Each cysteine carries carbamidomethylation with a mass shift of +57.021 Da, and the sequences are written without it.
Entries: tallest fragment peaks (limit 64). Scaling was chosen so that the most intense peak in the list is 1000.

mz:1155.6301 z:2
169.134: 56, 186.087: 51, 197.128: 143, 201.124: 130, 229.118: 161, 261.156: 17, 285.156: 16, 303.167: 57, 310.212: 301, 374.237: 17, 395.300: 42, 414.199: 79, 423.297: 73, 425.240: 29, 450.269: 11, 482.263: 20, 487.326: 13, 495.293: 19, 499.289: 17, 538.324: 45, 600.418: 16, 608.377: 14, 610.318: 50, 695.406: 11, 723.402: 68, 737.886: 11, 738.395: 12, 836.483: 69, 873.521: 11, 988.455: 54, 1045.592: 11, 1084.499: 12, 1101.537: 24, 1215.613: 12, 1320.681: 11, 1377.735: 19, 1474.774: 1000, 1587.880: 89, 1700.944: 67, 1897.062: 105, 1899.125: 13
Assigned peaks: 169.134 -> internal PV-CO, 186.087 -> internal GQ, 197.128 -> internal PV, 201.124 -> a2, 229.118 -> b2, 261.156 -> y3, 310.212 -> internal PVI, 374.237 -> y4, 414.199 -> b4, 423.297 -> internal PVII, 487.326 -> y5, 600.418 -> y6, 610.318 -> b6, 695.406 -> a7, 723.402 -> b7, 737.886 -> y15(2+), 836.483 -> b8, 873.521 -> y8, 1045.592 -> y10, 1320.681 -> y13, 1377.735 -> y14, 1474.774 -> y15, 1587.880 -> y16, 1700.944 -> y17, 1897.062 -> y19
Peptide candidates:
* DLGQPVIIPGSMGTASWILLGGK, probability 99%
Modifications: none; Chemical formula: C105H172N26O30S; Calculated mass: 2309.2453 Da; Share of listed intensity explained: 87%; Cleavages seen: 13 of 22; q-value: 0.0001; Protein match: tRNA-splicing ligase RtcB (rtcB, A0A060HJR9); Protein's organism: Nitrososphaera viennensis; Stretches of unproven order: D1-L2, G3-Q4, P5-V6, S11-G13, T14-A15, S16-W17, G21-K23

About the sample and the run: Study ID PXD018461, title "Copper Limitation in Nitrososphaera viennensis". Sample from Nitrososphaera viennensis EN76. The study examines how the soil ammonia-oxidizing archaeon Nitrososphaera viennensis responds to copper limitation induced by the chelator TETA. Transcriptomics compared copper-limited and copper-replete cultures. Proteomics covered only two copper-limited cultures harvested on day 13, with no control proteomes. Recorded for this sample: strain: EN76; material: cells; treatment: copper limitation (TETA chelator); time: 13 days; extract: TRIzol protein extract. Enzymatic digestion was performed using trypsin. The data come from Q Exactive Plus. Note that fragments of known charge are reported as if singly charged.